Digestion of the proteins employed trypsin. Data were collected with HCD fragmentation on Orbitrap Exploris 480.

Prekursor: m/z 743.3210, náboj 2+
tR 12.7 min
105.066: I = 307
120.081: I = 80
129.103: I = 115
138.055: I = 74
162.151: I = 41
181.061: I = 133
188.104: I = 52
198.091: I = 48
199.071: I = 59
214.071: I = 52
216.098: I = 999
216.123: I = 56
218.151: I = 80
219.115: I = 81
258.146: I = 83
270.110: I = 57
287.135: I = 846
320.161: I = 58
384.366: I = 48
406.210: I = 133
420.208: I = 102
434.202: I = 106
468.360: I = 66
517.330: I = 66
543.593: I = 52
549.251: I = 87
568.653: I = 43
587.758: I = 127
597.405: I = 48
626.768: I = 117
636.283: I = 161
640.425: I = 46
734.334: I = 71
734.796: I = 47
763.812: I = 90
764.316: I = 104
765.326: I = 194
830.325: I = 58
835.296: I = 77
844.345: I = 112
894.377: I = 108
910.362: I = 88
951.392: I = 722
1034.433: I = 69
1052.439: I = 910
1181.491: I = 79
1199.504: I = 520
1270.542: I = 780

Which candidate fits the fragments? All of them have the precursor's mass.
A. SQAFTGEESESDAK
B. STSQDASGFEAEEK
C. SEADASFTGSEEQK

A: SQAFTGEESESDAK.

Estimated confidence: 0.99
Explained peaks:
mz,ion
218.15,y2 +AK
420.21,y4 +SD
549.25,y5 +E
636.28,y6 +S
765.33,y7 +E
951.39,y9 +GE
1052.44,y10 +T
1199.50,y11 +F
1270.54,y12 +A
216.10,b2 +SQ
287.14,b3 +A
434.20,b4 +F
129.10,y1-H2O
1034.43,y10-H2O
1181.49,y11-H2O
626.77,y12-H2O++
199.07,b2-NH3
270.11,b3-NH3
188.10,a2
406.21,a4
219.12,int. AF
320.16,int. AFT
120.08,imm. F